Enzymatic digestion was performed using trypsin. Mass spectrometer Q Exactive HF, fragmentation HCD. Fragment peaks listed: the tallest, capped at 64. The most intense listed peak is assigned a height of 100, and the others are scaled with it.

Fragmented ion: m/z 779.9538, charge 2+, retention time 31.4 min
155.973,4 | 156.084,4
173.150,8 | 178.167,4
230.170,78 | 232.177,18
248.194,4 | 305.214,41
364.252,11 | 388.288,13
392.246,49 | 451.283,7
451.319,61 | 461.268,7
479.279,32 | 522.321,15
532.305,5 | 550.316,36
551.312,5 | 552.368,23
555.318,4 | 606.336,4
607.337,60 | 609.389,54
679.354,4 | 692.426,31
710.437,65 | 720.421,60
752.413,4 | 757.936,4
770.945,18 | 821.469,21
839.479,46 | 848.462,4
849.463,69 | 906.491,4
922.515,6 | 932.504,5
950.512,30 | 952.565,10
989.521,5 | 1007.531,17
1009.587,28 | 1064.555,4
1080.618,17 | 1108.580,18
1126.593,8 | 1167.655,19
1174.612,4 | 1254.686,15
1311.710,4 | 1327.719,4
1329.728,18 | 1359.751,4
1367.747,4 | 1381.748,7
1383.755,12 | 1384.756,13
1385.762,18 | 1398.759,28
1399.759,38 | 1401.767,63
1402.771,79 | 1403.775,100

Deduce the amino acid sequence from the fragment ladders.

A neutral mass of 1557.893 Da follows from the precursor at m/z 779.9538 with charge 2+.

For the y series, read from the C-terminus and start from water plus a proton (19.018):
y1 451.319: +432.301 = K(+304.21)
y2 552.368: +101.049 = T
y3 609.389: +57.021 = G
y4 710.437: +101.048 = T
y5 839.479: +129.042 = E
y6 952.565: +113.086 = L/I
y7 1009.587: +57.022 = G
y8 1080.618: +71.031 = A
y9 1167.655: +87.037 = S
Gap from the last y ion to MH+: 391.25 = S with the terminal +304.21

b-ion ladder, read starting at the N-terminus, from a single proton (1.007):
b1 392.246: +391.239 = S with the terminal +304.21
b2 479.279: +87.033 = S
b3 550.316: +71.037 = A
b4 607.337: +57.021 = G
b5 720.421: +113.084 = L/I
b6 849.463: +129.042 = E
b7 950.512: +101.049 = T
b8 1007.531: +57.019 = G
b9 1108.580: +101.049 = T
Mass difference, last b ion to MH+ minus H2O: 432.31 = K(+304.21)

For the matched peptide, (tmtpro)-SSAGIETGTK(tmtpro), the calculated mass is 1557.886 Da. Caveat: nothing in these steps tells L from I.

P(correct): 99%
Annotation: 451.319 [y(1)], 552.368 [y(2)], 609.389 [y(3)], 710.437 [y(4)], 839.479 [y(5)], 952.565 [y(6)], 1009.587 [y(7)], 1080.618 [y(8)], 1167.655 [y(9)], 392.246 [b(1)], 479.279 [b(2)], 550.316 [b(3)], 607.337 [b(4)], 720.421 [b(5)], 849.463 [b(6)], 950.512 [b(7)], 1007.531 [b(8)], 1108.580 [b(9)], 692.426 [y(4)-H2O], 821.469 [y(5)-H2O], 461.268 [b(2)-H2O], 532.305 [b(3)-H2O], 932.504 [b(7)-H2O], 989.521 [b(8)-H2O], 364.252 [a(1)], 451.283 [a(2)], 522.321 [a(3)], 922.515 [a(7)], 770.945 [precursor-H2O^2], 305.214 [cleaved tag]